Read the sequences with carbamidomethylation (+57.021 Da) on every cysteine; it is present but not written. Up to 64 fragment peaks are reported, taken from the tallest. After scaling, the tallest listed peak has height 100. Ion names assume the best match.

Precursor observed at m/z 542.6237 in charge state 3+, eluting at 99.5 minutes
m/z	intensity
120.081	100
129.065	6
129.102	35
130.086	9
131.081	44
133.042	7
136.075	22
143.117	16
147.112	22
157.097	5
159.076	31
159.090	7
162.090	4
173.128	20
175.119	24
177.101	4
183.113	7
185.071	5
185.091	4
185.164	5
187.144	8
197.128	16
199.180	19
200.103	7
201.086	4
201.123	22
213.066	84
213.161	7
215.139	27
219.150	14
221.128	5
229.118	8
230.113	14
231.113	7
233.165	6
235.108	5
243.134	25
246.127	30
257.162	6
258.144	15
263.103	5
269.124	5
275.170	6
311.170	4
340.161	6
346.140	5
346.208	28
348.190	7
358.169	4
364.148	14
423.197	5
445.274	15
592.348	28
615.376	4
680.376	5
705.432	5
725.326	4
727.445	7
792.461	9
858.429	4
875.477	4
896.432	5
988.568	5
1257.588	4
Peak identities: 120.081 [imm. F] | 131.081 [a2] | 129.102 [y1-18] | 159.076 [b2] | 346.208 [y3] | 592.348 [y5] | 147.112 [y1] | 258.144 [y2-17] | 445.274 [y4] | 364.148 [TFD internal] | 230.113 [b3] | 792.461 [y7] | 130.086 [y1-17] | 200.103 [AAG internal] | 348.190 [SLF internal] | 275.170 [y2] | 257.162 [y2-18] | 340.161 [b5-18] | 346.140 [TFD-18 internal] | 705.432 [y6] | 269.124 [b4-18] | 358.169 [b5]
Match: SAAGATFDLSLFVAQK
Match confidence: 99%
Modified residues: none
Monoisotopic mass: 1624.8461 Da
Mass error: +2.0 ppm
Intensity explained: 46%
Cleavages seen: 10 of 15
Protein: Mitochondrial import receptor subunit TOM22 homolog (TOMM22, Q9NS69)
Observed mass: 1624.849 Da
Residues whose order the peaks leave open: S1-A2, G4-A5, T6-L9

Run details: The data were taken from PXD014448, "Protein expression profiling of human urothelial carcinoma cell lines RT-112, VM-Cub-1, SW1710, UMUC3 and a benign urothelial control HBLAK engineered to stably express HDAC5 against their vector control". Derived from Homo sapiens. Digest: trypsin. Instrument and fragmentation method: Q Exactive, HCD.